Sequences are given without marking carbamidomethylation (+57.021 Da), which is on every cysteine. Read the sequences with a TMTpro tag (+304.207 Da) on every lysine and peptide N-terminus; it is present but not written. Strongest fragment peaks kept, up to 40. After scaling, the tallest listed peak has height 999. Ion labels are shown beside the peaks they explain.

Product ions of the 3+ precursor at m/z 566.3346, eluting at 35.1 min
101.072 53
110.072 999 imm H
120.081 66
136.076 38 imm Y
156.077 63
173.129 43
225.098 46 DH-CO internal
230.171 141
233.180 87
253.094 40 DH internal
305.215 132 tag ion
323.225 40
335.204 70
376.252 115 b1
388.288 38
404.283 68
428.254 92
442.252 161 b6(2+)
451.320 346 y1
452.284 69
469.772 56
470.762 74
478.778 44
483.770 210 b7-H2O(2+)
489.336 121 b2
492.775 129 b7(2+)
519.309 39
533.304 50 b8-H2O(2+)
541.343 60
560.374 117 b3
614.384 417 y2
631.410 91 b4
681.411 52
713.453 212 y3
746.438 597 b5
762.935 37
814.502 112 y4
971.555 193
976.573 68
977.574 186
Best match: ALAADHTVYK
Confidence: high
Mods: only the fixed ones; Calculated monoisotopic mass: 1695.9805 Da; Precursor mass error: +0.9 ppm; Intensity explained: 71%; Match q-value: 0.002; Protein match: Quinone oxidoreductase (CRYZ, Q08257); Location: 107-116; Measured neutral mass: 1695.982 Da; Specificity: one end was not made by the enzyme; Order taken from the database: none

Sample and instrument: The sample derives from Homo sapiens. Sample conditions: material: cells; health: childhood B cell precursor acute lymphoblastic leukemia; extract: soluble protein after heat treatment; fraction: 55. Digestion was done with trypsin. The measurements used Q Exactive HF as the mass spectrometer and HCD for fragmentation.